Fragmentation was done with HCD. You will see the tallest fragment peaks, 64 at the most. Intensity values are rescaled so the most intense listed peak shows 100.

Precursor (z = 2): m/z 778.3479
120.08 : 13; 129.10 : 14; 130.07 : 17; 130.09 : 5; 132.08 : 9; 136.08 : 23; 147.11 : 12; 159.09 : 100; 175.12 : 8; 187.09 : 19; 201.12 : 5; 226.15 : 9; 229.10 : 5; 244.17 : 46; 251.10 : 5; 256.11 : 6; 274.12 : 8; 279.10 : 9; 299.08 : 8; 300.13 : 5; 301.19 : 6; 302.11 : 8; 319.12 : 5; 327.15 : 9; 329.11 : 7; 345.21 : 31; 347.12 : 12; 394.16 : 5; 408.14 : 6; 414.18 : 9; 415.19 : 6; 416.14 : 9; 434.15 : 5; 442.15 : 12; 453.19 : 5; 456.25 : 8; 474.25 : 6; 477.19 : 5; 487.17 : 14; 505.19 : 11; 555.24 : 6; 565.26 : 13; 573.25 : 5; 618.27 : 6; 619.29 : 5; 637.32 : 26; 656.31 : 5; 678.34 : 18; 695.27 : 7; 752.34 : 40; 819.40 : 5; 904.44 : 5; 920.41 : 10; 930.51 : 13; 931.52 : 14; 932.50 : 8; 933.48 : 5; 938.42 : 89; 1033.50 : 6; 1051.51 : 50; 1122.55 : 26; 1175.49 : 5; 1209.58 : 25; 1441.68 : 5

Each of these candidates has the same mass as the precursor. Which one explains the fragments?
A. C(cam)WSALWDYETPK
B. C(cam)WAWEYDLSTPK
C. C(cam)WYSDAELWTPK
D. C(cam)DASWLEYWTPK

Best fit: A
Series b and y, matched ions: 14 for A, 5 for B, 5 for C and 5 for D.

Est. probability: 0.99
Annotated peaks: 147.11 (y1); 244.17 (y2); 345.21 (y3); 474.25 (y4); 637.32 (y5); 752.34 (y6); 938.42 (y7); 1051.51 (y8); 1122.55 (y9); 1209.58 (y10); 347.12 (b2); 434.15 (b3); 505.19 (b4); 618.27 (b5); 129.10 (y1-H2O); 130.09 (y1-NH3); 226.15 (y2-H2O); 456.25 (y4-H2O); 920.41 (y7-H2O); 1033.50 (y8-H2O); 329.11 (b2-H2O); 416.14 (b3-H2O); 487.17 (b4-H2O); 319.12 (a2); 477.19 (a4); 251.10 (int. DY-CO); 256.11 (int. WS-H2O); 274.12 (int. WS); 279.10 (int. DY); 302.11 (int. WD); 394.16 (int. YET); 408.14 (int. DYE); 136.08 (imm Y); 159.09 (imm W)